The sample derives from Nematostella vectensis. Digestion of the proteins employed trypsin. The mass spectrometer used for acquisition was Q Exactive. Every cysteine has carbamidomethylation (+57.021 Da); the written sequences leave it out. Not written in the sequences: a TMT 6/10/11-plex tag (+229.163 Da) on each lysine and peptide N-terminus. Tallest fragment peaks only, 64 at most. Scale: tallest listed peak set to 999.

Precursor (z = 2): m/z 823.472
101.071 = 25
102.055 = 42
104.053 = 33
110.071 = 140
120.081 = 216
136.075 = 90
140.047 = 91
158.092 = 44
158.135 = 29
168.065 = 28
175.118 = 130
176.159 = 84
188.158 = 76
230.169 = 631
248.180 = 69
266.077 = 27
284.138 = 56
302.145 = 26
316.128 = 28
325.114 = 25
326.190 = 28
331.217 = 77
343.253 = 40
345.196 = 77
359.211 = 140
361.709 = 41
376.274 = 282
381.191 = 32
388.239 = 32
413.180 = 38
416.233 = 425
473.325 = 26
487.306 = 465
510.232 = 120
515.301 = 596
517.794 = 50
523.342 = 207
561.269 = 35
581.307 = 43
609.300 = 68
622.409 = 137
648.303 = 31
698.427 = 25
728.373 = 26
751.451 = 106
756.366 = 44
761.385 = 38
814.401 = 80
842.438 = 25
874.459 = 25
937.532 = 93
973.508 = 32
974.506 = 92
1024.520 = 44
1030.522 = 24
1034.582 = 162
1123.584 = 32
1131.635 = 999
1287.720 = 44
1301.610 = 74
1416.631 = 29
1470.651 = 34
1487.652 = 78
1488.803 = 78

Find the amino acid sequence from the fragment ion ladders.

The 2+ precursor at m/z 823.472 corresponds to a neutral mass of 1644.929 Da.

y series, C-terminal residue first, counted from water plus a proton (19.018):
y1 376.274: +357.256 = K(+229.16)
y2 523.342: +147.068 = F
y3 622.409: +99.067 = V
y4 751.451: +129.042 = E
y5 937.532: +186.081 = W
y6 1034.582: +97.050 = P
y7 1131.635: +97.053 = P
y ion 1287.720: +156.085 = maybe R, or G + V; order not shown
Going from the last y ion to the whole peptide (MH+): 358.22 = E with the terminal +229.16

b series, read from the N-terminus, starting from a proton (1.007):
b1 359.211: +358.204 = E with the terminal +229.16
b2 416.233: +57.022 = G
b3 515.301: +99.068 = V
b ion 1024.520: +509.219 = an unresolved gap
b ion 1123.584: +99.064 = V
MH+ less water exceeds the last b ion by 504.34, corresponding to maybe F + K(+229.16); order not shown

Matched to EGVPPWEVFK, 1644.928 Da calc.

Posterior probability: 0.99
Annotated peaks:
376.274,y1
523.342,y2
622.409,y3
751.451,y4
937.532,y5
1034.582,y6
517.794,y6(2+)
1131.635,y7
1287.720,y9
359.211,b1
416.233,b2
515.301,b3
1024.520,b7
1123.584,b8
331.217,a1
388.239,a2
487.306,a3
284.138,int. PW
316.128,int. WE
381.191,int. PPW
413.180,int. PWE
510.232,int. PPWE
609.300,int. PPWEV
756.366,int. PPWEVF
102.055,immonium E
120.081,immonium F
230.169,whole tag